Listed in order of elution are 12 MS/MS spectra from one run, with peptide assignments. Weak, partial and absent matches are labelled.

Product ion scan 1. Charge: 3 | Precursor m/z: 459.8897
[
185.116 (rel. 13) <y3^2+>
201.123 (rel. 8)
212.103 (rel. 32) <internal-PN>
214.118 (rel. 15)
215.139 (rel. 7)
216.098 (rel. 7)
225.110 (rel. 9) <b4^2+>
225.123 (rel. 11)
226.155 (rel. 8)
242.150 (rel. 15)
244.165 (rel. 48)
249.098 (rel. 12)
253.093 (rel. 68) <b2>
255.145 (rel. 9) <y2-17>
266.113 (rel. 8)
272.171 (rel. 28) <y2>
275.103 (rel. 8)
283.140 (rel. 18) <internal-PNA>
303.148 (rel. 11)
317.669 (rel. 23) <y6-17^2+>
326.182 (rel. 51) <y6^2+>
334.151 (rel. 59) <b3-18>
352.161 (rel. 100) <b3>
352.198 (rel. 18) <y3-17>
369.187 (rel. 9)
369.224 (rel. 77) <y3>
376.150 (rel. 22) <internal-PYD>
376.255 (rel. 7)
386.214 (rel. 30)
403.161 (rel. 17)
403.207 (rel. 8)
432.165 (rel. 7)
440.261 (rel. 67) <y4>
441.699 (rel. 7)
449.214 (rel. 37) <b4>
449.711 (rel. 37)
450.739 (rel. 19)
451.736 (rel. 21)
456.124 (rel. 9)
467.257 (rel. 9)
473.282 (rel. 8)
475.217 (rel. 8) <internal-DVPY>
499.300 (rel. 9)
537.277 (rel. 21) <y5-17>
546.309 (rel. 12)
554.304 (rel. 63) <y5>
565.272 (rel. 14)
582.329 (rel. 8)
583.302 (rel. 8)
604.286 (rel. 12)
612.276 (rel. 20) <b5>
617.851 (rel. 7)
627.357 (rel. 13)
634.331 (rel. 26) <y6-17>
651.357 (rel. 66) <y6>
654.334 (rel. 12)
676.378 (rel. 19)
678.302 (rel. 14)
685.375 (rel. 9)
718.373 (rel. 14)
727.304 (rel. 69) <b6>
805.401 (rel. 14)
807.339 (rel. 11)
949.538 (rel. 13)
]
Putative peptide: HDVPYDPNAPPR
Est. probability: 99%
Competing matches: n/a
Modifications: none
Calculated mass: 1376.6473 Da
Source protein: Dolichyl-phosphate-mannose--protein mannosyltransferase (CTHT_0008630, G0S039)
Position in protein: 390-401
Measured neutral mass: 1376.647 Da

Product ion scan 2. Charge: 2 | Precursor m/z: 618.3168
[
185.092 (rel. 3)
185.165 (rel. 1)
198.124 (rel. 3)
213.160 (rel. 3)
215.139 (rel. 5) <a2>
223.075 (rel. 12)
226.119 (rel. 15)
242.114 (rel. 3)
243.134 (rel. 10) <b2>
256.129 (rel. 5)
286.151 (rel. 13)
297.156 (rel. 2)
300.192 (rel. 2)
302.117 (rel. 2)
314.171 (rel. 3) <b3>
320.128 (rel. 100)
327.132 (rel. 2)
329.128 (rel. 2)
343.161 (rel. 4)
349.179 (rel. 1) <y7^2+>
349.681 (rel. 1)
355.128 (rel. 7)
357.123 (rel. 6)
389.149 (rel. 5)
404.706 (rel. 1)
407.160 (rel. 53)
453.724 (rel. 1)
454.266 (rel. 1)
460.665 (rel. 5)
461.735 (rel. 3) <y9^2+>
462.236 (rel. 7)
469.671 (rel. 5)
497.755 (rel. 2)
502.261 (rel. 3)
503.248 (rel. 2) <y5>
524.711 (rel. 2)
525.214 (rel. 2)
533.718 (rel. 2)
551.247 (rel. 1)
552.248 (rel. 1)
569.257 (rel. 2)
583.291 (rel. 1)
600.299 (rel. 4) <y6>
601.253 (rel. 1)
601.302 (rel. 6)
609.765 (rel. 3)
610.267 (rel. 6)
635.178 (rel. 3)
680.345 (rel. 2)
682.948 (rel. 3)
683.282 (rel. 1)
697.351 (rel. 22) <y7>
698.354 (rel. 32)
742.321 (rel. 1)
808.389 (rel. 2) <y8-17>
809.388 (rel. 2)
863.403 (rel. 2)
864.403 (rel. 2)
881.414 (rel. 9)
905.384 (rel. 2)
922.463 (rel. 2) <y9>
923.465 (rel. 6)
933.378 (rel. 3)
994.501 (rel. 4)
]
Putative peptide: LEAPQPPPSGDK
Est. probability: 90%
Competing matches: n/a
Modifications: none
Calculated mass: 1234.6194 Da
Source protein: Uncharacterized protein (CTHT_0041650, G0SAB2)
Position in protein: 140-151
Measured neutral mass: 1234.619 Da

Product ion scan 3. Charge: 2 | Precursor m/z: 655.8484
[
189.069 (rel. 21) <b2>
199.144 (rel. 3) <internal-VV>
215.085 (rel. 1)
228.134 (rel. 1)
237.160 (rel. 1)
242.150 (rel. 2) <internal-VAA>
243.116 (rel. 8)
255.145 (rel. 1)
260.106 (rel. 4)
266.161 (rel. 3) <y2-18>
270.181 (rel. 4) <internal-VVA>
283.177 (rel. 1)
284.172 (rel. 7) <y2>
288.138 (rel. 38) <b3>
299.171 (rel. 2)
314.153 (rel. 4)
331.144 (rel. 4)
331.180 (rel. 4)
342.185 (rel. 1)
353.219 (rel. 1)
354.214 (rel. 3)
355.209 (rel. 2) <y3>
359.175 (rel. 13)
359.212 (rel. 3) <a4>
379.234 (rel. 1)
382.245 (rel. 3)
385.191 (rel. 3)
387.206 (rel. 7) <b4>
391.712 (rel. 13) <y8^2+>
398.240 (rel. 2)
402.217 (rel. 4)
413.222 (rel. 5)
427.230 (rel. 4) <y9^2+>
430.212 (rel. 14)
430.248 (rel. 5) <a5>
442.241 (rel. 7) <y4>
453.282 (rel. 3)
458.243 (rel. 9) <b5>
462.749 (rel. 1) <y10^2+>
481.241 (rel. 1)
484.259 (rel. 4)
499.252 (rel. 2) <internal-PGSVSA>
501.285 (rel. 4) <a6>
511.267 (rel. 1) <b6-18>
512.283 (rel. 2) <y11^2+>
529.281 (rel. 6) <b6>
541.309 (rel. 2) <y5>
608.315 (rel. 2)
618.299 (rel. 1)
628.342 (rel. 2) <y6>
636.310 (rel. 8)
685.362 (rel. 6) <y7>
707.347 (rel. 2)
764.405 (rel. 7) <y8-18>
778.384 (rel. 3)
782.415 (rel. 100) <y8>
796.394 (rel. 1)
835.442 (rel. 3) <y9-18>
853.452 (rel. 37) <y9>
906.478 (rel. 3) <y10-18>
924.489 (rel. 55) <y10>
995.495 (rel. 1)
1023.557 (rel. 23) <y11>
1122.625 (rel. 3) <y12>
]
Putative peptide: GMVVAAPGSVSAHK
Est. probability: 99%
Competing matches: n/a
Modifications: none
Calculated mass: 1309.6813 Da
Source protein: Elongation factor Tu (CTHT_0065730, G0SGB5)
Position in protein: 335-348
Measured neutral mass: 1309.682 Da

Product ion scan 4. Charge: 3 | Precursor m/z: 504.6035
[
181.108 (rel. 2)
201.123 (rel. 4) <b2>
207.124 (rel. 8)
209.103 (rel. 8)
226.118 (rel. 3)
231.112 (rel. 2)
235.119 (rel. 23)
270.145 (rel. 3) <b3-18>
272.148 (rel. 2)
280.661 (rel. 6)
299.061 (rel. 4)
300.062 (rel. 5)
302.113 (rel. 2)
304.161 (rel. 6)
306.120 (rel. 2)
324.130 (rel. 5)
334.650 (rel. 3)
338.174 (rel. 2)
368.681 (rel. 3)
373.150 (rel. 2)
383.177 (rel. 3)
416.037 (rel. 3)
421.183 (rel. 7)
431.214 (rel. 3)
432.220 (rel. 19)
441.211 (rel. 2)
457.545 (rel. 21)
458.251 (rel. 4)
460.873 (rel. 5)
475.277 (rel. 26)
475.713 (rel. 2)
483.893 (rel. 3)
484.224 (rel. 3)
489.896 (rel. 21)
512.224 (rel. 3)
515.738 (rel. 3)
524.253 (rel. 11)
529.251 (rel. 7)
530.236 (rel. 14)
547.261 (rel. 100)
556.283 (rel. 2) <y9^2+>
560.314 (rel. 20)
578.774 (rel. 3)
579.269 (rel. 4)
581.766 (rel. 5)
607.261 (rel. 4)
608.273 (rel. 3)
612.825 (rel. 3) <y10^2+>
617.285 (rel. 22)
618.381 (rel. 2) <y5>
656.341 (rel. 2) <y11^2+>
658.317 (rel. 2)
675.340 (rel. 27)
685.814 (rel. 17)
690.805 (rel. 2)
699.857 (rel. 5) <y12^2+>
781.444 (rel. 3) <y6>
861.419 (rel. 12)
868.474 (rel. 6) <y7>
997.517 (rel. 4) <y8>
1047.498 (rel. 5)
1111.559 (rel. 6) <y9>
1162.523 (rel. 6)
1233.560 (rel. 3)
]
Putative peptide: ISSLNESYETLKK
Est. probability: 90%
Competing matches: n/a
Modifications: none
Calculated mass: 1510.7879 Da
Source protein: V-type proton ATPase subunit a (CTHT_0006730, G0RYH7)
Position in protein: 115-127
Measured neutral mass: 1510.789 Da
Another precursor seems to contribute: QFRDPHADWWDKQER/4 at m/z 504.24, with y2 304.161, y3 432.220, b4 547.261, y4 560.314, y5 675.340, y6 861.419, y7 1047.498, y8 1162.523, y9 1233.560

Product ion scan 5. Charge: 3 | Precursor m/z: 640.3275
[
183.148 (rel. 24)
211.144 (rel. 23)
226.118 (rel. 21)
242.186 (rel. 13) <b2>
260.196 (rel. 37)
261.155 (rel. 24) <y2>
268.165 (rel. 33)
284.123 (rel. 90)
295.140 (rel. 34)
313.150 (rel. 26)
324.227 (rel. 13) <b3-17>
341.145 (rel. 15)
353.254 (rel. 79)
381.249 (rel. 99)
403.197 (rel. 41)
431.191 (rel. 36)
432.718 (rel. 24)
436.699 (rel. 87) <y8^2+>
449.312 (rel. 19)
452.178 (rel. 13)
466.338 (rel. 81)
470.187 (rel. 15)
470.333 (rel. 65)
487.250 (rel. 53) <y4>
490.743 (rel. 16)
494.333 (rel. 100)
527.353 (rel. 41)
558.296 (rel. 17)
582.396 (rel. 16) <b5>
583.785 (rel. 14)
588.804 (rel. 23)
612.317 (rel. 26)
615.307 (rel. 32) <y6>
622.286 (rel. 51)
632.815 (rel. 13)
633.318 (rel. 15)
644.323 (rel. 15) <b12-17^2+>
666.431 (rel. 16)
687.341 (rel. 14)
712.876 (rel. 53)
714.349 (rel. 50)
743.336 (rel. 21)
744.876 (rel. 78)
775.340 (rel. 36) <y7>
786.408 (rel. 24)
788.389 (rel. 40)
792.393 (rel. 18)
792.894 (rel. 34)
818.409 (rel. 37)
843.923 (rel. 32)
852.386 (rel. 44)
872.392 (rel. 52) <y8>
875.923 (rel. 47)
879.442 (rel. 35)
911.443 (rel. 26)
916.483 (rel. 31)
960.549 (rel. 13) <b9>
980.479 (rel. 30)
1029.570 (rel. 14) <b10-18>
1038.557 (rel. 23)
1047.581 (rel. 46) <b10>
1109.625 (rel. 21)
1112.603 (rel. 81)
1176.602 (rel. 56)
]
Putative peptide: KLVLQYTGGSPC(cam)GAPENK
Est. probability: 99%
Competing matches: n/a
Modifications: carbamidomethylation on C12
Calculated mass: 1917.9618 Da
Source protein: Mannose 6-phosphate receptor-like protein (CTHT_0022100, G0S406)
Position in protein: 139-156
Measured neutral mass: 1917.961 Da

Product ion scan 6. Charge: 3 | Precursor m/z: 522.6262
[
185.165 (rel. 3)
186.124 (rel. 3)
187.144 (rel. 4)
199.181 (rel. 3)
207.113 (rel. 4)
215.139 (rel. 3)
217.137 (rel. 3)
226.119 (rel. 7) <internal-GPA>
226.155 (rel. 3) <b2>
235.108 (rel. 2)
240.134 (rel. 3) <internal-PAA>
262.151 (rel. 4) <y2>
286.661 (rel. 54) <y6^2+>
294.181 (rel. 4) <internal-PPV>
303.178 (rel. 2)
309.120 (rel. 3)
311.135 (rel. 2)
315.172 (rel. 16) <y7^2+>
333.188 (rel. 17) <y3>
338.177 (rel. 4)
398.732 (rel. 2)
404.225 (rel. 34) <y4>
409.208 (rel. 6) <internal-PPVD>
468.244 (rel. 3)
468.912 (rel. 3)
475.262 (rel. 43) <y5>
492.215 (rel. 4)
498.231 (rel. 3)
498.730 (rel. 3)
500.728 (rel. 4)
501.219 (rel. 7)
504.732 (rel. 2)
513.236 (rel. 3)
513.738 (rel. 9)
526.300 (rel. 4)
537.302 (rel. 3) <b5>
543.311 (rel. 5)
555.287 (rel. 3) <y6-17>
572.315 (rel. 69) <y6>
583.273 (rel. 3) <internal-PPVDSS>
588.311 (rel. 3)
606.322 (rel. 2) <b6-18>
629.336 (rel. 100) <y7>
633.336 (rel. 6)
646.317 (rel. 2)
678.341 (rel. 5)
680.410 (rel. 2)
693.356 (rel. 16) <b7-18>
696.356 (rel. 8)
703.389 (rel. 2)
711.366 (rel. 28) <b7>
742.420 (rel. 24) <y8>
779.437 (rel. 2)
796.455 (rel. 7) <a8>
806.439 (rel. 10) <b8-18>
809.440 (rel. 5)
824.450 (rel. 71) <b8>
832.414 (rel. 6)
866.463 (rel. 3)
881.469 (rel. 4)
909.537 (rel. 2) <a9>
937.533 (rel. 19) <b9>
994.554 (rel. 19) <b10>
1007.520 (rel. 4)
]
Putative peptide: KPPVDSSLLGPAAASR
Est. probability: 99%
Competing matches: n/a
Modifications: none
Calculated mass: 1564.8573 Da
Source protein: Glutamate synthase [NADH] (CTHT_0008270, G0S005)
Position in protein: 165-180
Measured neutral mass: 1564.857 Da

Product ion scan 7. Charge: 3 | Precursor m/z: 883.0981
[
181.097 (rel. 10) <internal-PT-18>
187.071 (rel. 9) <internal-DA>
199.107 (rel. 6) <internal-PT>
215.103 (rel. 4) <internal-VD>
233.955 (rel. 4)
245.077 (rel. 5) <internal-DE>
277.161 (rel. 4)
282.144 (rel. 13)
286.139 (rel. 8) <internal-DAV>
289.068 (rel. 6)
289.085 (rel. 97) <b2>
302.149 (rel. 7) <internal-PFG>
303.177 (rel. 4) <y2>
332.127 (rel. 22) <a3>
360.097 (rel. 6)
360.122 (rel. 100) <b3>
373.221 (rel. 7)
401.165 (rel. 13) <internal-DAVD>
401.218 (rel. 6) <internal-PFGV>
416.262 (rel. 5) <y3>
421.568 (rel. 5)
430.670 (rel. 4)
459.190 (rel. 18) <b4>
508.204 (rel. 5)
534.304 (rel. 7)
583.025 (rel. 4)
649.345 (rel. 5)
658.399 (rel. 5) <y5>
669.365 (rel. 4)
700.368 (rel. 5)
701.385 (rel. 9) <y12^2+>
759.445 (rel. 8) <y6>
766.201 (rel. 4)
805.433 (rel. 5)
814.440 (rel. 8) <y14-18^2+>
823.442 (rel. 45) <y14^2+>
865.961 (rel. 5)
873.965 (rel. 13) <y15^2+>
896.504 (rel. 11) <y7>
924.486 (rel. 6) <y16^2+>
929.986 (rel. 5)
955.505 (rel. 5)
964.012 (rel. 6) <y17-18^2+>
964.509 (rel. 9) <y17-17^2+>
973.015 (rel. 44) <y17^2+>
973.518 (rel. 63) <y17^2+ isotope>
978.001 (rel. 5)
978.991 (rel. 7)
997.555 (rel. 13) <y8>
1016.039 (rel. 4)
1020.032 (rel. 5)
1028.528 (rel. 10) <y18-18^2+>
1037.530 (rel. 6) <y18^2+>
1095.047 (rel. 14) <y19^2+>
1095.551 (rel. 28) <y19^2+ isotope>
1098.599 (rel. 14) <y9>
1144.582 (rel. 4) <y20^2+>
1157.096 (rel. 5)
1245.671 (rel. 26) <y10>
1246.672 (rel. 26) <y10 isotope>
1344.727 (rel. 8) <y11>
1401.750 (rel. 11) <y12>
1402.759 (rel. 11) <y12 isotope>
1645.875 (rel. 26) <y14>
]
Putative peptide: (ac)-MDAVDEPTTPFGVFTTHTNKLQR
Est. probability: 99%
Competing matches: n/a
Modifications: acetylation on the N-terminus
Calculated mass: 2646.2748 Da
Source protein: GPI inositol-deacylase winged helix domain-containing protein (CTHT_0070780, G0SFH0)
Position in protein: 1-23
Measured neutral mass: 2646.272 Da

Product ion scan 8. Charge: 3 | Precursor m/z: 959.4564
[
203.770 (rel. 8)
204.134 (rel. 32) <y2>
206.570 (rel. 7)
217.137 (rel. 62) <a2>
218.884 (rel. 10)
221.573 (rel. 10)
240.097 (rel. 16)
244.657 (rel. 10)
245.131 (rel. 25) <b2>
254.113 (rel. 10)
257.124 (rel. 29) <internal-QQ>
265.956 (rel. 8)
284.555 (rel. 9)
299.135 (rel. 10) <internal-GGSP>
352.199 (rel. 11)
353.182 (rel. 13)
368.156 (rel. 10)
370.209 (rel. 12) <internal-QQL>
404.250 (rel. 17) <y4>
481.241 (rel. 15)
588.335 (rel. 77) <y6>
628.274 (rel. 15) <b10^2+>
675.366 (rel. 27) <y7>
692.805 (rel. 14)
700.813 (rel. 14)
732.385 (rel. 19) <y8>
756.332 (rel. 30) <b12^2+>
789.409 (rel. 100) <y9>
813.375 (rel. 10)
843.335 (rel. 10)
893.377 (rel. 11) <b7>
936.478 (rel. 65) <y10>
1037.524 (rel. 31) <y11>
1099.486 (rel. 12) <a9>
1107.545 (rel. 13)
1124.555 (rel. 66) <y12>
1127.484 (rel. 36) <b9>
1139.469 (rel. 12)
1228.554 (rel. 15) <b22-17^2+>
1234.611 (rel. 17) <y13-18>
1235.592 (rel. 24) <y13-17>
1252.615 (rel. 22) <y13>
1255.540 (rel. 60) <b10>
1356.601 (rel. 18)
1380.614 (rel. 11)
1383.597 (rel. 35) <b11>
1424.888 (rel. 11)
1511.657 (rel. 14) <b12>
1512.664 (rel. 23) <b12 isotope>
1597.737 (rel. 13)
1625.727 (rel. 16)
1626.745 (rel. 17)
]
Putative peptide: MLDDFDRYAQQQLQSTFGGSPSSLGK
Est. probability: 99%
Competing matches: n/a
Modifications: none
Calculated mass: 2875.3447 Da
Source protein: Putative heat shock protein (CTHT_0042100, G0SAF6)
Position in protein: 31-56
Measured neutral mass: 2875.347 Da

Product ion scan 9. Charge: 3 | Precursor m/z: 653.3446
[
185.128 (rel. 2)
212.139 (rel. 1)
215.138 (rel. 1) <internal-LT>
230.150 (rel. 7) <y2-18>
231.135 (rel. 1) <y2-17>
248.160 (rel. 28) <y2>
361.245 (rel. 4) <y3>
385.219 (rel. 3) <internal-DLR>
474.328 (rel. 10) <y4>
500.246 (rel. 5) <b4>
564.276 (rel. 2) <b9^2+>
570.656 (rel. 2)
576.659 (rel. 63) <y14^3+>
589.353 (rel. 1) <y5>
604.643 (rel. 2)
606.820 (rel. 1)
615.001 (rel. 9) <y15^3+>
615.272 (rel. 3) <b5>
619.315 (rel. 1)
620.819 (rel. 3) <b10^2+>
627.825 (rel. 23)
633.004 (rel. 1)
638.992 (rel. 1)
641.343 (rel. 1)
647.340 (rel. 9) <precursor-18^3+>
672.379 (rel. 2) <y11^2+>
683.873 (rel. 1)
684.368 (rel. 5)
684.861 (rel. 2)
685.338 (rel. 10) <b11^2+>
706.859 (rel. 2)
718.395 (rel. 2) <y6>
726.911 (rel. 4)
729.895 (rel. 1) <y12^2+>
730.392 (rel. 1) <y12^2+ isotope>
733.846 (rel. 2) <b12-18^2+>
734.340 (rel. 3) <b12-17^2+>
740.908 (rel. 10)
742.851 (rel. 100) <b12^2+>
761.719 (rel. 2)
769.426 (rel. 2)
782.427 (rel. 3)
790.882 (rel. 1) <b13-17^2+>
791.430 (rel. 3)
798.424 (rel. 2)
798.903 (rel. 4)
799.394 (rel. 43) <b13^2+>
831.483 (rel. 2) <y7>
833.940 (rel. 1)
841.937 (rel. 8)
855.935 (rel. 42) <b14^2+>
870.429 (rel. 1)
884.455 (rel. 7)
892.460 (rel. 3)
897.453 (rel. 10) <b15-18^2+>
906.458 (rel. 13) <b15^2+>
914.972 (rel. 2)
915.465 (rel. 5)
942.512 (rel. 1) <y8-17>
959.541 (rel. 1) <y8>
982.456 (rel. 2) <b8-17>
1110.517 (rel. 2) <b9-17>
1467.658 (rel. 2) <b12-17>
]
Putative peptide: DDLRDRVEQLEDILTK
Est. probability: 99%
Competing matches: n/a
Modifications: none
Calculated mass: 1957.0116 Da
Source protein: Glucosidase 2 subunit beta (CTHT_0046400, G0S9M2)
Position in protein: 262-277
Measured neutral mass: 1957.012 Da

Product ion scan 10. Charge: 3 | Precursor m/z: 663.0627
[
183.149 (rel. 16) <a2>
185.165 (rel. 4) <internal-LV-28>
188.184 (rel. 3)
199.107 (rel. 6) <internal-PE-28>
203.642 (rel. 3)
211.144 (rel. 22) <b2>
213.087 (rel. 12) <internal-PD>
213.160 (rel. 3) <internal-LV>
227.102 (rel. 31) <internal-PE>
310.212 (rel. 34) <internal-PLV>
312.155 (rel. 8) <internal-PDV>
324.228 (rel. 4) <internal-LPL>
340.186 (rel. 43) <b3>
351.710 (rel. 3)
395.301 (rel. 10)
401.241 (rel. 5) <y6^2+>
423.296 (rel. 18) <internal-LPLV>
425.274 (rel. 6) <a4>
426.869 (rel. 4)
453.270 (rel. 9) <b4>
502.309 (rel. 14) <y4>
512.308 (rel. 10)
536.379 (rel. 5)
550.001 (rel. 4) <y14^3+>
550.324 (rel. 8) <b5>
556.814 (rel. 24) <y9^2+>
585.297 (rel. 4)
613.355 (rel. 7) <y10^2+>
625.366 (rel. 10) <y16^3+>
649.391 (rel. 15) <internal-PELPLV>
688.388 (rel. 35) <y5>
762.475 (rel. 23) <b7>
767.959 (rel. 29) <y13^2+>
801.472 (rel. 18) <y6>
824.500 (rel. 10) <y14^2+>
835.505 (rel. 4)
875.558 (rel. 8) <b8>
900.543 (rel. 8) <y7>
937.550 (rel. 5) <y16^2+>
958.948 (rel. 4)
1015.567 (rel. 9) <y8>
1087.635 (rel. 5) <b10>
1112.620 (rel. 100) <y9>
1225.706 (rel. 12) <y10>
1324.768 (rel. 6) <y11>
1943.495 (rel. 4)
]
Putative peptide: IPELPLVIPDVIWAQKR
Est. probability: 99%
Competing matches: n/a
Modifications: none
Calculated mass: 1986.1666 Da
Source protein: ABC1 atypical kinase-like domain-containing protein (CTHT_0062970, G0SE96)
Position in protein: 313-329
Measured neutral mass: 1986.166 Da

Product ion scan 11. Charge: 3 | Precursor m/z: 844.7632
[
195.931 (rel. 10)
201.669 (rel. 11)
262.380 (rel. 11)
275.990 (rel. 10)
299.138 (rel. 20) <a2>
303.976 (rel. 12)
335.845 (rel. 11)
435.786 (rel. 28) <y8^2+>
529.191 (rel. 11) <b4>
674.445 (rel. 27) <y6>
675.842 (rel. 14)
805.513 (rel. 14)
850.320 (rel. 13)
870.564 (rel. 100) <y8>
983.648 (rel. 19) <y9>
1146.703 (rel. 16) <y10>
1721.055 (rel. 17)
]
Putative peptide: YYDSALETNEEAYLPVTLSLLK
Est. probability: 60%
Competing matches: n/a
Measured neutral mass: 2531.268 Da

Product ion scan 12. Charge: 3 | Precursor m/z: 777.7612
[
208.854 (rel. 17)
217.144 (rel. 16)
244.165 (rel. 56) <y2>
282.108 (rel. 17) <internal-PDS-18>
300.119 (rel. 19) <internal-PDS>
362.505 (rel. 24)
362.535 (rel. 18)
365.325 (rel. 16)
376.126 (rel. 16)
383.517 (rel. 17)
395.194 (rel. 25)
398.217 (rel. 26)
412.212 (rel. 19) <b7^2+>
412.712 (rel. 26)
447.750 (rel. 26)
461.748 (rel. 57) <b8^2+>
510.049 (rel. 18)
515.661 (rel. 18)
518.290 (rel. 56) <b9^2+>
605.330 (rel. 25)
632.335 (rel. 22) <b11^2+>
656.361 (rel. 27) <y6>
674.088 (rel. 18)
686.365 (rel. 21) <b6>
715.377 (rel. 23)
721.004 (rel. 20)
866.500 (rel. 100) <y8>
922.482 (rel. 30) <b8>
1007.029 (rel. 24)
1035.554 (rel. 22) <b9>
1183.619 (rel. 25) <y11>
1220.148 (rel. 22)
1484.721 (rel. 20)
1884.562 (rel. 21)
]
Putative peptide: KPAFNQHVLLDTTPLPDSIPK
Est. probability: 90%
Competing matches: n/a
Modifications: none
Calculated mass: 2330.2634 Da
Source protein: NADH-ubiquinone oxidoreductase (CTHT_0010950, G0S0R3)
Position in protein: 5-25
Measured neutral mass: 2330.262 Da

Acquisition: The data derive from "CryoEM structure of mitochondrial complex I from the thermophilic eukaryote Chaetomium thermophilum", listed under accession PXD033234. Organism of origin: Thermochaetoides thermophila. Experimental condition: material: purified mitochondrial complex I. Digestion of the proteins employed trypsin. Note that the data were acquired on Orbitrap Fusion Lumos with HCD fragmentation.